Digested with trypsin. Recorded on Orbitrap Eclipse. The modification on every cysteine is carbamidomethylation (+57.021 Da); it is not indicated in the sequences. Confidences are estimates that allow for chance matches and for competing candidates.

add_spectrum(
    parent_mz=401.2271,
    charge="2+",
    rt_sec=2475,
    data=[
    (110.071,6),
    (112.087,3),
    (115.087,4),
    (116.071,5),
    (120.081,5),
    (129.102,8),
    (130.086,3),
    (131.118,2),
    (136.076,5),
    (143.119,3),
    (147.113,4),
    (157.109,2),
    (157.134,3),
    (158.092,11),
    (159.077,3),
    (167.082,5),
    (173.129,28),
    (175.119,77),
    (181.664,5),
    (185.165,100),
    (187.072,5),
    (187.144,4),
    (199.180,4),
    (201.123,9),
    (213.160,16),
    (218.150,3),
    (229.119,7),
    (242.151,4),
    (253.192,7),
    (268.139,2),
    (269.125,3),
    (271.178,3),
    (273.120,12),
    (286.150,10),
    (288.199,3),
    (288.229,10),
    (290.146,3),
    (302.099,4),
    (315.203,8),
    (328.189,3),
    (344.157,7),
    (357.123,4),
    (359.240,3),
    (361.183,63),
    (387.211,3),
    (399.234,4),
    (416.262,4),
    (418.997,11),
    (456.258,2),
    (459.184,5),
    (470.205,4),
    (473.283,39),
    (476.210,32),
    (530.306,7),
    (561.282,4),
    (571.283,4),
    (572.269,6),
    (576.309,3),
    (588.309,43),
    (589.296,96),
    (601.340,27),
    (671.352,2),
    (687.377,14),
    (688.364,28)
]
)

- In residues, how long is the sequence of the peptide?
  Residues: 7.

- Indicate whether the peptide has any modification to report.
  No, none to report.

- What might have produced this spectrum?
    IVIDADR - 99%

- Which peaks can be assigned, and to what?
  175.119	y1 +R
290.146	y2 +D
361.183	y3 +A
476.210	y4 +D
589.296	y5 +I
688.364	y6 +V
213.160	b2 +IV
157.109	y1-H2O
158.092	y1-NH3
273.120	y2-NH3
344.157	y3-NH3
459.184	y4-NH3
571.283	y5-H2O
572.269	y5-NH3
185.165	a2
159.077	internal DA-CO
187.072	internal DA
201.123	internal ID-CO
229.119	internal ID
302.099	internal DAD
328.189	internal VID
112.087	imm R-NH3

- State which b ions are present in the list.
  b2.

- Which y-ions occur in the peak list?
  y1, y2, y3, y4, y5 and y6.